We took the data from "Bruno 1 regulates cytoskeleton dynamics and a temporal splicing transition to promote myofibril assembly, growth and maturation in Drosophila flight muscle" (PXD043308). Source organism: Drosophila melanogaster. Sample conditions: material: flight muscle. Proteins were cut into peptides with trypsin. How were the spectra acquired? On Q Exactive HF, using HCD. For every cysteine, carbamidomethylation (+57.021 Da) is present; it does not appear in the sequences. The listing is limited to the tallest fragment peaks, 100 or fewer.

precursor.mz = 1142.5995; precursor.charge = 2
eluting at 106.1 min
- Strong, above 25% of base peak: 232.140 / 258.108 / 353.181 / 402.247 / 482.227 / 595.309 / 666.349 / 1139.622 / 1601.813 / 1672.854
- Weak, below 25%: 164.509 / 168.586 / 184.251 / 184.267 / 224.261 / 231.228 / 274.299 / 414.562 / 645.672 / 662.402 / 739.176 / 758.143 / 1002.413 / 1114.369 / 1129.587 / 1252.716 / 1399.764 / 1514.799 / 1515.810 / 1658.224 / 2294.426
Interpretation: QIQELASDFLSNYIFLAVGR
Estimated confidence: 90%
Modifications: none
Theoretical neutral mass: 2283.1899 Da
Error: -2.4 ppm
Explained intensity: 73%
Backbone bonds with an ion: 9 of 19
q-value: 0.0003
Order taken from the database: Q1-L5, S11-I14, F15-L16, A17-V18, G19-R20
Fragment annotation:
y2 232.140
y4 402.247
y6 662.402
y10 1139.622
y11 1252.716
y12 1399.764
y13 1514.799
y14 1601.813
y15 1672.854
b3-NH3 353.181
b4-NH3 482.227
b5-NH3 595.309
b6-NH3 666.349
QE internal 258.108
y13 isotope 1515.810